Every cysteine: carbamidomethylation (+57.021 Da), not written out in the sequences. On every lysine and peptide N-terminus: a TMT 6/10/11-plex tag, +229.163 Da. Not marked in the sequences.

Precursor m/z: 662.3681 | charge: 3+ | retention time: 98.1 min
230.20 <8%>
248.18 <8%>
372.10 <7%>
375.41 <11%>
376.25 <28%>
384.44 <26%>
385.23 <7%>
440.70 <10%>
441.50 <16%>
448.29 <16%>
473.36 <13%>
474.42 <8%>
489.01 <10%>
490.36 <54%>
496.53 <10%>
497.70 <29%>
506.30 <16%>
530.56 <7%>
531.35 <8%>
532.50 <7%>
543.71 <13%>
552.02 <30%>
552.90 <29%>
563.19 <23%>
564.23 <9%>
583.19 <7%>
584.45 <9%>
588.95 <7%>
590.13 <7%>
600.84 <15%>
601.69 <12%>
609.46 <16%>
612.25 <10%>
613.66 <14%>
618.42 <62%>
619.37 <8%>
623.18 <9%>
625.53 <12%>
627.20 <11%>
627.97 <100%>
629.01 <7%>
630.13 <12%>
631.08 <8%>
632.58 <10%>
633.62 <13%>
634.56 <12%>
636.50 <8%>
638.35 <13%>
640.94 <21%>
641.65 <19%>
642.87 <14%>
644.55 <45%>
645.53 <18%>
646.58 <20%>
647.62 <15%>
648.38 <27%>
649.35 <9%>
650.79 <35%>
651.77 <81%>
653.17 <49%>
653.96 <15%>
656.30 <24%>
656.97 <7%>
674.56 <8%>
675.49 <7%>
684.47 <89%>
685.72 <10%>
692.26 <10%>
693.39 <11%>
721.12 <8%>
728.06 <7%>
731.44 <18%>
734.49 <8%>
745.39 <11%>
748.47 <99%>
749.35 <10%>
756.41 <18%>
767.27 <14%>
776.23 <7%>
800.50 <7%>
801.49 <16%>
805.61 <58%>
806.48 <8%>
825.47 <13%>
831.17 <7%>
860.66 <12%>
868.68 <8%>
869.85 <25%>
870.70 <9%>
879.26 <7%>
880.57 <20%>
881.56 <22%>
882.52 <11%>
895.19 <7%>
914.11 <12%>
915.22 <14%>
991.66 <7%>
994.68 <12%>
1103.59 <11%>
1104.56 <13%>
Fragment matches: y1 +K (376.25); y2 +N (490.36); y3 +Q (618.42); y4 +L (731.44); y5 +E (860.66); y6 +M (991.66); y6^2 (496.53); b5^2 (384.44); b6^2 +Q (448.29); b7 +V (994.68); b7^2 (497.70); b9^2 +ME (627.97); b10^2 +L (684.47); b11^2 +Q (748.47); b12^2 +N (805.61); b4-18 (648.38); y3 isotope (619.37); b4-18 isotope (649.35)
Candidate: HGLETQVMELQNK
Confidence: 99%
Next best: none found
Modifications: only the fixed ones | Monoisotopic mass: 1984.0817 Da | Mass error: +0.4 ppm | Matched intensity: 37% | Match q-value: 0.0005 | Species: Homo sapiens | Neutral mass: 1984.082 Da

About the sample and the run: Biological source: Homo sapiens. Cleavage enzyme: trypsin. Instrument: Orbitrap Fusion Lumos (fragmentation by CID). Fragment tolerance: 0.5 m/z.